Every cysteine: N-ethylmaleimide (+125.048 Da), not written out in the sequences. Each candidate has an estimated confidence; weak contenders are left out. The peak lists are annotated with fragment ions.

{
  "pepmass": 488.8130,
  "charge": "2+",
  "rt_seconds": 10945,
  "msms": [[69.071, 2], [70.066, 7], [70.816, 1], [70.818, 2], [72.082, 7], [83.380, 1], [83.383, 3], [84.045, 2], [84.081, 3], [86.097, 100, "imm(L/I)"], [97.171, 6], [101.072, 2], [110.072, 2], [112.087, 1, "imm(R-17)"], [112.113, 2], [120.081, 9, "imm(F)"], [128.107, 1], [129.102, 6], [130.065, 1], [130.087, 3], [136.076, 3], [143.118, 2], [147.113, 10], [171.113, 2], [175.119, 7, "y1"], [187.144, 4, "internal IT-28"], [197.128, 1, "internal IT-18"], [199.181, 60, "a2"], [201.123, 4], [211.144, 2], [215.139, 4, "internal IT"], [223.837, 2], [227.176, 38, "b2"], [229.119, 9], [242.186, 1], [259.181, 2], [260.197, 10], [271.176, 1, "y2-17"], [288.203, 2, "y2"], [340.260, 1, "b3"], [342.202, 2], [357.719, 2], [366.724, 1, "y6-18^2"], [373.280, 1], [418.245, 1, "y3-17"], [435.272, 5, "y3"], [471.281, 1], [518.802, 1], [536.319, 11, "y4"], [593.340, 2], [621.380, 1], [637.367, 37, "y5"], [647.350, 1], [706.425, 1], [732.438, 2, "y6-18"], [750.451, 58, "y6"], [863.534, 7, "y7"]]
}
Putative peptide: LLITTFLR (confident, 99%)
Elemental formula: C47H81N11O11
Calculated mass: 975.6117 Da
Mass error: -0.3 ppm
Matched intensity: 76%
Cleavages seen: 7 of 7
Protein: Holocarboxylase synthetase, isoform C (Hcs, A0A0B4LGM5)
Location: 190-197
Measured neutral mass: 975.611 Da

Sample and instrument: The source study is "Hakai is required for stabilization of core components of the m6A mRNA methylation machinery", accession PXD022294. The sample is from Drosophila melanogaster. The sample: strain: S2R+; material: cells; genotype: control knockdown (lacZ dsRNA). Peptides were produced with trypsin as the protease. Acquisition details: instrument Q Exactive Plus, fragmentation HCD.